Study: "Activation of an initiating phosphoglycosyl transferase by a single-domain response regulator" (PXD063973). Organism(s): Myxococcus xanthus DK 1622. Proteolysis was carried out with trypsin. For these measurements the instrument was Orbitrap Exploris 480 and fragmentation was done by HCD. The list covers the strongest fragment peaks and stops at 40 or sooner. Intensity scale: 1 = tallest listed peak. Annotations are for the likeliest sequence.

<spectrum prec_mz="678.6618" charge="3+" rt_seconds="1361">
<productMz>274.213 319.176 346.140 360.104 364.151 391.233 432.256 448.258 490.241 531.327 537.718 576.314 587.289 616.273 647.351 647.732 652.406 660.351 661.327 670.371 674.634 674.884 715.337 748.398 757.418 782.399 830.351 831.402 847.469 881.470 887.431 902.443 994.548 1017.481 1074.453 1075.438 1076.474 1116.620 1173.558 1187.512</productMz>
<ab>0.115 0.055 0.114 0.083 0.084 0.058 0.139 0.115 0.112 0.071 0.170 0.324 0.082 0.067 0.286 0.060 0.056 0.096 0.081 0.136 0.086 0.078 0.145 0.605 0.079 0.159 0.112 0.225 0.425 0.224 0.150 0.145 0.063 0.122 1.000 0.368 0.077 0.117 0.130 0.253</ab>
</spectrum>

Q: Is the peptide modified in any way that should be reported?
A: No, none.

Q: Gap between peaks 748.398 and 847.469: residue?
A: With a residue mass of 99.068, valine (V) matches the gap of 99.071.

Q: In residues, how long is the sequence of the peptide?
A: Length: 19 residues.

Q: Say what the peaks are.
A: 391.23 [y3+], 448.26 [y4+], 576.31 [y6+], 647.35 [y7+], 748.40 [y8+], 847.47 [y9+], 831.40 [y16++], 616.27 [b5+], 715.34 [b6+], 830.35 [b7+], 1074.45 [b9+], 537.72 [b9++], 1187.51 [b10+], 360.10 [internal-DED]

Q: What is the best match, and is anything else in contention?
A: {"SERENVDEDIVTAGAGPFK": "99%"}